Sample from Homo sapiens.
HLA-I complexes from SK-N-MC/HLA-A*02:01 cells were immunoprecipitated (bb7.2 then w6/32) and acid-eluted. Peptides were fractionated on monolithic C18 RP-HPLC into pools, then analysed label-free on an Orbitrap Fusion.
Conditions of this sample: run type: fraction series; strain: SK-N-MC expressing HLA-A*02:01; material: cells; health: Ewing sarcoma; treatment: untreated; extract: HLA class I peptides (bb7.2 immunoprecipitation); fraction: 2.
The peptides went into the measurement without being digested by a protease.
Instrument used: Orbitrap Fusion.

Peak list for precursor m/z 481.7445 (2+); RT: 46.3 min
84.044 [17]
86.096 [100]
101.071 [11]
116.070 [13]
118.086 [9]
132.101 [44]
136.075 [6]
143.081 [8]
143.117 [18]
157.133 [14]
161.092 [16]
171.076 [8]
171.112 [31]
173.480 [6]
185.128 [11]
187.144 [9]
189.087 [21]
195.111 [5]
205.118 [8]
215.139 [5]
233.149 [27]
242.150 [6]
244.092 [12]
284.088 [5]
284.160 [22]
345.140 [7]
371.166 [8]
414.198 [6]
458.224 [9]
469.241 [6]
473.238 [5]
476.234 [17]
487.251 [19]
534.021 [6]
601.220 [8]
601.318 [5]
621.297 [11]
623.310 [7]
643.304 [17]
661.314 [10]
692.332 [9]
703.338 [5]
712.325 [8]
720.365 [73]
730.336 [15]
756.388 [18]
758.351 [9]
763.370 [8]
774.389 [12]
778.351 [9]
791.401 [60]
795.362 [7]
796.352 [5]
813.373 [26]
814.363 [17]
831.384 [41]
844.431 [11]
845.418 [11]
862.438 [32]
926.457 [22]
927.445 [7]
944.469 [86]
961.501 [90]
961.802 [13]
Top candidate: STIGQDQTL
Match confidence: very strong, 99%
Formula: C39H67N11O17
Mass error: +2.9 ppm
Matched intensity: 42%
Bonds covered: 5 of 8
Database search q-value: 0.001
From protein: SRSF protein kinase 1 (SRPK1, Q96SB4)
Interpreted peaks: {"L/I immonium": 86.10, "y1": 132.10, "b8": 831.38, "y2": 233.15, "b8-H2O": 813.37, "b3-H2O": 284.16, "b2": 189.09, "b5": 487.25, "y7-H2O": 756.39, "y4": 476.23, "b8-NH3": 814.36, "y6-H2O": 643.30, "Q-NH3 immonium": 84.04, "a2": 161.09, "b7": 730.34, "Q immonium": 101.07, "y6": 661.31, "y4-H2O": 458.22, "b2-H2O": 171.08, "b7-H2O": 712.33, "DQT internal": 345.14, "IGQD internal": 414.20, "b5-H2O": 469.24, "y2-H2O": 215.14}